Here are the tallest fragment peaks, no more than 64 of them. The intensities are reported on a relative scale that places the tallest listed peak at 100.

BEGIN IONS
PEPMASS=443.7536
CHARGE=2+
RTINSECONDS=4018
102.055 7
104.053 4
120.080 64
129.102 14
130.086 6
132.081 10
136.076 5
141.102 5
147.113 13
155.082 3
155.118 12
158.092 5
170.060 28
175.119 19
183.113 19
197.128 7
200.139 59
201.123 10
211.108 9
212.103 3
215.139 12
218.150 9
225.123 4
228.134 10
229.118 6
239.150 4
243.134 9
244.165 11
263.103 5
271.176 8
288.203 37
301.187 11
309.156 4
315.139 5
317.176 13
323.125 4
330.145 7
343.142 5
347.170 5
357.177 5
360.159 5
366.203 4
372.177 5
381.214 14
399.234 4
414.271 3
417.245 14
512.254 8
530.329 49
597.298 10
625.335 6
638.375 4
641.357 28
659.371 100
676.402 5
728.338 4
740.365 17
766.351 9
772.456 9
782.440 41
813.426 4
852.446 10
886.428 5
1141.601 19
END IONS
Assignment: NLELELR (confidence 99%)
Modified residues: none
Monoisotopic mass: 885.4920 Da
Mass error: +0.8 ppm
Matched intensity: 46%
Backbone bonds with an ion: 6 of 6
From protein: Uncharacterized protein (g.18179, A0A1B6FYU9)
Precursor neutral mass: 885.493 Da
Residues whose order the peaks leave open: none
What each peak is: 659.371 (y5), 200.139 (a2), 530.329 (y4), 288.203 (y2), 641.357 (y5-H2O), 175.119 (y1), 417.245 (y3), 215.139 (internal LE-CO), 228.134 (b2), 772.456 (y6), 243.134 (internal LE), 211.108 (b2-NH3), 271.176 (y2-NH3), 102.055 (imm E), 158.092 (y1-NH3), 372.177 (internal ELE), 357.177 (b3), 399.234 (y3-H2O), 225.123 (internal LE-H2O)
Further peaks fit a co-eluting peptide: WVRPEDMLGPK (3+), giving 147.113 (y1), 244.165 (y2), 301.187 (y3), 414.271 (y4), 886.428 (y8), 1141.601 (y10)

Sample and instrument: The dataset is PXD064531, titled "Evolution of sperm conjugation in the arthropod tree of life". Sample conditions: organism: Cuerna striata; material: spermatostyles (pooled from several males); extract: SDS-PAGE gel slice, in-gel tryptic digest; fraction: gel slice 3. Proteins were subjected to digestion with trypsin. The experiment used Orbitrap Fusion Lumos as its mass spectrometer.